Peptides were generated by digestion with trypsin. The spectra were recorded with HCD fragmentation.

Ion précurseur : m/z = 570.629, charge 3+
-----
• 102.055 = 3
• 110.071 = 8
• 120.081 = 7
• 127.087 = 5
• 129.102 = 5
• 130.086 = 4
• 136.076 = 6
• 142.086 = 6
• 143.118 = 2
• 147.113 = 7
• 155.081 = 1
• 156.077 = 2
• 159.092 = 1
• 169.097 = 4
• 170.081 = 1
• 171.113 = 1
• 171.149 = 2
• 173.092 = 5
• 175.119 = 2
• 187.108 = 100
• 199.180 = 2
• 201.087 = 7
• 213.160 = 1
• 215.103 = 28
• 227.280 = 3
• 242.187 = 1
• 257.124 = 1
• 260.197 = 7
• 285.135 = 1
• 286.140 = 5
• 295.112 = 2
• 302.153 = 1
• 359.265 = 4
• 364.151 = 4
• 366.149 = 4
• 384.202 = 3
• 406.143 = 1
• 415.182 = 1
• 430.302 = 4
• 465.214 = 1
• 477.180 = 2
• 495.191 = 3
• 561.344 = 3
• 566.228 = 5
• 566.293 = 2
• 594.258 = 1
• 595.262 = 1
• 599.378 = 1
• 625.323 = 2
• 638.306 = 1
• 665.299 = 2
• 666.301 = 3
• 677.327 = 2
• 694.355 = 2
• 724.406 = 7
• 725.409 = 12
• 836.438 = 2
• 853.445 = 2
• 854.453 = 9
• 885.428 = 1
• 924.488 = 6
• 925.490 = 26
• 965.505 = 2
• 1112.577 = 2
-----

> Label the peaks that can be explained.
147.113	y1+ +K
566.293	y5+
694.355	y6+ +Q
965.505	y9+ +SAI
1112.577	y10+ +F
625.323	y11++ +H
215.103	b2+ +DV
129.102	y1-H2O+
130.086	y1-NH3+
677.327	y6-NH3+
885.428	b8-H2O+
187.108	a2+
285.135	int HF
384.202	int FVH
110.071	imm. H
120.081	imm. F

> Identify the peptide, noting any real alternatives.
{"DVFVHFSAIQTNGFK": "99%"}
Another precursor seems to contribute: DVAEYMAVLK (2+), giving y2+ 260.197, b3+ 286.140, y3+ 359.265, b4+ 415.182, y4+ 430.302, y5+ 561.344, y6+ 724.406, y7+ 853.445, y8+ 924.488